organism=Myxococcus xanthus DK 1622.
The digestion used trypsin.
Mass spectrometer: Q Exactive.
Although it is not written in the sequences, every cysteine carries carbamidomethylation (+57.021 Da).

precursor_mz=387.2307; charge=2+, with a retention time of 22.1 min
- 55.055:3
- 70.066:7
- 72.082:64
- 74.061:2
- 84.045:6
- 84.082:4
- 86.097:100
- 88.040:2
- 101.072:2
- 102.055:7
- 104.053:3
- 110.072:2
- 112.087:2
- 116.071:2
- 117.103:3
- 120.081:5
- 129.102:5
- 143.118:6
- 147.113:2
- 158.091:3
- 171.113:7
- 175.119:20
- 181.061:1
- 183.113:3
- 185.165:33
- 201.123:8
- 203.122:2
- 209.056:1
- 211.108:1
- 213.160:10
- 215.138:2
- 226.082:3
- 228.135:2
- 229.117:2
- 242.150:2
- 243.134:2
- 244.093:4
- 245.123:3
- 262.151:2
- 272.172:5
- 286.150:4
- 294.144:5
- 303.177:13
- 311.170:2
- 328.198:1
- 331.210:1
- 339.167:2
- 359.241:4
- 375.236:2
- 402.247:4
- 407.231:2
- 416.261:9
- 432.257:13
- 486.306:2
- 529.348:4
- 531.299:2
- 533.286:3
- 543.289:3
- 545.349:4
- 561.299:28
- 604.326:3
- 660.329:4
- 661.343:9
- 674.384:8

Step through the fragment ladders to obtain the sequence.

Taking the precursor at m/z 387.2307 with its charge of 2+, we get a neutral mass of 772.447 Da.

y ions: C-terminus first, starting mass water plus a proton (19.018):
y1 175.119: +156.101 = R
y2 262.151: +87.032 = S
y3 375.236: +113.085 = L/I
y4 432.257: +57.021 = G
y5 561.299: +129.042 = E
y6 674.384: +113.085 = L/I
From the last y ion to the intact peptide (MH+): 99.07 = V

Peptide: VLEGISR | calculated mass: 772.444 Da. The steps do not tell L from I, so the letters chosen there are not shown by the ladders.

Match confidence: 99%
Matched peaks:
mz,ion
72.082,immonium V
84.045,immonium E-H2O
86.097,immonium L/I
102.055,immonium E
112.087,immonium R-NH3
143.118,int GI-CO
158.091,y1-NH3
171.113,int GI
175.119,y1
183.113,int IS-H2O
185.165,a2
201.123,int IS
213.160,b2
215.138,int LE-CO
243.134,int LE
245.123,y2-NH3
262.151,y2
375.236,y3
432.257,y4
543.289,y5-H2O
561.299,y5
674.384,y6